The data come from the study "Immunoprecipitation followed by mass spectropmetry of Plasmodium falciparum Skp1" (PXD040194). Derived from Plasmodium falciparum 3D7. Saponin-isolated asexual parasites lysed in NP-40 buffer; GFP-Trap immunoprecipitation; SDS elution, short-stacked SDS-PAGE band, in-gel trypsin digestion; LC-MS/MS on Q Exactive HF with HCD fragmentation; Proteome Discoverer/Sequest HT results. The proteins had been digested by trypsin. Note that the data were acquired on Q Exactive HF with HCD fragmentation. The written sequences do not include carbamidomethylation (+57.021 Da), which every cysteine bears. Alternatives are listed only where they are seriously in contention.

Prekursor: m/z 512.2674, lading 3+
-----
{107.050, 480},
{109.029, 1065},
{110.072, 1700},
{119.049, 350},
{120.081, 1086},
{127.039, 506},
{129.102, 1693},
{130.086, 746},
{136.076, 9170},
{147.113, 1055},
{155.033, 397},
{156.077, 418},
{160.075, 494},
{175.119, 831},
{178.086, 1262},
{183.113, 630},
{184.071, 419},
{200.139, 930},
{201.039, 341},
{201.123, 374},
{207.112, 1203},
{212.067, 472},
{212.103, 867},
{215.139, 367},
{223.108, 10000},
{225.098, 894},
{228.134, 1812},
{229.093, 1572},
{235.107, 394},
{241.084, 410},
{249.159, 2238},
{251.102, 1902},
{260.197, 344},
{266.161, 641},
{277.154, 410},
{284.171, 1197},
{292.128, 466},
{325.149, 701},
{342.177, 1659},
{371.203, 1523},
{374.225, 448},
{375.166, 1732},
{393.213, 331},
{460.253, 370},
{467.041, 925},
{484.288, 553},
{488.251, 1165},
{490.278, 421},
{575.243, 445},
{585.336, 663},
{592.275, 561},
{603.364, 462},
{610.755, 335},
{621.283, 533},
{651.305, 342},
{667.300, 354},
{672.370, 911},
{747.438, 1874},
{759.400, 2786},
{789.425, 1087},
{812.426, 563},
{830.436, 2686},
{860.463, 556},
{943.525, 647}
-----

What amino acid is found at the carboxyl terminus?
Lysine, written K.

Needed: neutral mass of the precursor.
Applying (m/z − 1.00728) × 3 yields 1533.780 Da.

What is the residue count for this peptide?
14 residues long.

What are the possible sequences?
SYLNNLASSTLSHK
Estimated probability: 99%

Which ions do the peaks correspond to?
110.072 immonium H; 129.102 y(1)-H2O; 130.086 y(1)-NH3; 136.076 immonium Y; 147.113 y(1); 183.113 internal LS-H2O; 200.139 internal LN-CO; 201.123 internal LS; 215.139 internal TL; 223.108 a(2); 225.098 internal SH; 228.134 internal LN; 229.093 internal NN; 249.159 internal YL-CO; 251.102 b(2); 266.161 y(2)-H2O; 277.154 internal YL; 284.171 y(2); 342.177 internal LNN; 371.203 y(3); 484.288 y(4); 575.243 b(5)-NH3; 585.336 y(5); 592.275 b(5); 672.370 y(6); 759.400 y(7); 812.426 y(8)-H2O; 830.436 y(8); 943.525 y(9)

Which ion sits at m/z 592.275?
It is b(5) at m/z 592.275: the first 5 residues (SYLNN), charge 1+.

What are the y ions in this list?
y1, y2, y3, y4, y5, y6, y7, y8 and y9.